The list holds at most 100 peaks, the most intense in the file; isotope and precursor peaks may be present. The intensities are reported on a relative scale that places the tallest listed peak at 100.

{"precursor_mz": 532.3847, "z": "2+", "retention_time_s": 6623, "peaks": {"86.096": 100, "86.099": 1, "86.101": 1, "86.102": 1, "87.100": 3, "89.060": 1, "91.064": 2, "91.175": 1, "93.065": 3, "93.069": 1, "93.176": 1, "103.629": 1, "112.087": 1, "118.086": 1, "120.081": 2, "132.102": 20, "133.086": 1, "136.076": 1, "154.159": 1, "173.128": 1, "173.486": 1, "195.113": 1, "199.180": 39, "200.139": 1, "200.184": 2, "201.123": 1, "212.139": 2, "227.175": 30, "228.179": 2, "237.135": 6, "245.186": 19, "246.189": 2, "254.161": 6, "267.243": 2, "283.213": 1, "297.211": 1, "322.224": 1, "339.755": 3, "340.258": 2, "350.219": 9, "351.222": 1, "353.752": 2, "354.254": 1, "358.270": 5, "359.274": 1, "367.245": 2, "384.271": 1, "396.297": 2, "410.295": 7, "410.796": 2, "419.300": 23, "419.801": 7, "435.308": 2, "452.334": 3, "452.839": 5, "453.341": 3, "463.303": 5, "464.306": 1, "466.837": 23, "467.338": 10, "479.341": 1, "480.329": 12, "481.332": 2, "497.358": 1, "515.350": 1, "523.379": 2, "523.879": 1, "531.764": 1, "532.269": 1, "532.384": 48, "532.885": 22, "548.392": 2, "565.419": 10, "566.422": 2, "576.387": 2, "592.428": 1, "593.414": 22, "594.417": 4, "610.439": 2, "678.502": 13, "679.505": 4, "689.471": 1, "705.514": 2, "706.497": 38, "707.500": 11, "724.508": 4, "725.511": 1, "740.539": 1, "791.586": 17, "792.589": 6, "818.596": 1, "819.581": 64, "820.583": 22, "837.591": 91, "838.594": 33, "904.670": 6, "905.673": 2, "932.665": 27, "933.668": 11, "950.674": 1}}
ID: LLPRLLLLL - 0.75; else PRLLLLLLL - 0.25
Different peptides fit this precursor.
Measured neutral mass: 1062.755 Da
What each peak is for the leading candidate:
ion	m/z
L/I immonium	86.096
y7+	837.591
b7+	819.581
parent++	532.384
a2+	199.180
b6+	706.497
y7+ M+1	838.594
b2+	227.175
b8+	932.665
y7++	419.300
b8++	466.837
parent++ M+1	532.885
b5+	593.414
b7+ M+1	820.583
y1+	132.102
y2+	245.186
a7+	791.586
a6+	678.502
b4+	480.329
b8+ M+1	933.668
b6+ M+1	707.500
b8++ M+1	467.338
a5+	565.419
y7++ M+1	419.801
b7++	410.295
a7+ M+1	792.589
a8+	904.670
int(PR)	254.161
b4-NH3+	463.303
y3+	358.270
b5+ M+1	594.417
a6+ M+1	679.505
y4-H2O+	453.341
a4+	452.334
parent-H2O++	523.379
b2+ M+1	228.179
a8+ M+1	905.673
a5+ M+1	566.422
b4+ M+1	481.332
a2+ M+1	200.184
b6++	353.752
b7++ M+1	410.796
b5-NH3+	576.387
int(LPR)	367.245
y3-H2O+	340.258
y2+ M+1	246.189
y8+	950.674
y6+	740.539
b5++	297.211
parent-H2O++ M+1	523.879
b6-NH3+	689.471
b6++ M+1	354.254
b4-NH3+ M+1	464.306
y3+ M+1	359.274
R-NH3 immonium	112.087

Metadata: The biological source of the sample is Homo sapiens. Proteolytic digestion was not part of the sample preparation. Recorded with HCD fragmentation (instrument: Orbitrap Fusion).